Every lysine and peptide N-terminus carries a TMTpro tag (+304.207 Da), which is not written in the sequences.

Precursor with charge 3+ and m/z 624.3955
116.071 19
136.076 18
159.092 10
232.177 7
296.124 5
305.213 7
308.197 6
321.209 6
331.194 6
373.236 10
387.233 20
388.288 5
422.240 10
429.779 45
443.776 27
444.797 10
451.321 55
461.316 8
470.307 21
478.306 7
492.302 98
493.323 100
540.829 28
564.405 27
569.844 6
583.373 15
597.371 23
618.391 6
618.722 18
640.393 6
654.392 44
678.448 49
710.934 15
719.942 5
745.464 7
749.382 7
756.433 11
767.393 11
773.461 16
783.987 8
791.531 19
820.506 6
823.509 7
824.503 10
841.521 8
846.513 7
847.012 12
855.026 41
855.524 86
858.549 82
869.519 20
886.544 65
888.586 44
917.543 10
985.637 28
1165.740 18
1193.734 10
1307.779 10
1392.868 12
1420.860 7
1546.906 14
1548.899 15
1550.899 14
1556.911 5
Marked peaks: y1 = 451.321, y2 = 564.405, y3 = 678.448, y4 = 791.531, y5 = 888.586, y5^2 = 444.797, y6 = 985.637, y6^2 = 493.323, b1 = 461.316, b3^2 = 308.197, b5 = 773.461, b5^2 = 387.233, b6 = 886.544, b6^2 = 443.776, b7^2 = 492.302, b8^2 = 540.829, b9 = 1193.734, b9^2 = 597.371, b10 = 1307.779, b10^2 = 654.392, b11 = 1420.860, b11^2 = 710.934, b5-NH3 = 756.433, b6-NH3 = 869.519, a5 = 745.464, a6 = 858.549, a9 = 1165.740, a11 = 1392.868, parent-H2O^3 = 618.391, parent-NH3^3 = 618.722, int. PPLN = 422.240, tag ion = 305.213
Assignment: RPGASLPPLNLK
Assignment confidence: 0.99
Modifications: only the fixed ones
Molecular formula: C73[13C]14H149N19[15N]4O21
Theoretical neutral mass: 1870.1649 Da
Error: -0.1 ppm
Intensity explained: 67%
Bonds covered: 9 of 11
Specificity: one end was not made by the enzyme
Order not shown by the fragments: P2-G3, A4-S5

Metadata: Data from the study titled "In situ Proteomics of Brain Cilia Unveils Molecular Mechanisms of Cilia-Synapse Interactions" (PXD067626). Biological source: Mus musculus. The sample: extract: streptavidin-enriched biotinylated proteins; fraction: fraction 2. enzyme=trypsin. Dissociation method: HCD.